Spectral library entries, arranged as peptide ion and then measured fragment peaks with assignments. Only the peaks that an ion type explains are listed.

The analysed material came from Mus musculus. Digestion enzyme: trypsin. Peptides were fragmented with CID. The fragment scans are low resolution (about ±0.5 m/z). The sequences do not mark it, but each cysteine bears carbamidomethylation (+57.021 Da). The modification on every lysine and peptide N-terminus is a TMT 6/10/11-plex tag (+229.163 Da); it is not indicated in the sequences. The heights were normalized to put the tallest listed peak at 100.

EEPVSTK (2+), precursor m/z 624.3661
331.25: 3.0 [a(1)]
359.22: 23.5 [b(1)]
376.24: 15.6 [y(1)]
477.23: 6.1 [y(2)]
488.26: 81.7 [b(2)]
489.36: 5.8 [b(2) 13C]
564.32: 13.3 [y(3)]
585.40: 4.8 [b(3)]
615.47: 48.2 [precursor-H2O^2+]
684.27: 8.7 [b(4)]
742.41: 2.5 [y(5)-H2O]
760.43: 100.0 [y(5)]
771.24: 6.1 [b(5)]
854.38: 2.2 [b(6)-H2O]
Match probability: 98%

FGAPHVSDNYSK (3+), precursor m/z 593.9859
370.22: 48.9 [b(5)^2+]
376.29: 19.1 [y(1)]
419.78: 18.6 [b(6)^2+]
463.38: 69.4 [y(2) or b(7)^2+]
505.40: 14.7 [b(3)]
520.91: 39.5 [b(8)^2+]
577.67: 27.3 [b(9)^2+]
588.14: 100.0 [precursor-H2O^3+]
602.35: 4.8 [b(4)]
626.31: 11.6 [y(3)]
638.22: 5.2 [y(9)^2+]
659.35: 36.4 [b(10)^2+]
739.29: 11.9 [b(5)]
740.30: 12.9 [y(4)]
855.39: 9.5 [y(5)]
942.38: 29.1 [y(6)]
943.45: 4.2 [y(6) 13C]
1041.44: 4.4 [y(7)]
Match probability: 99%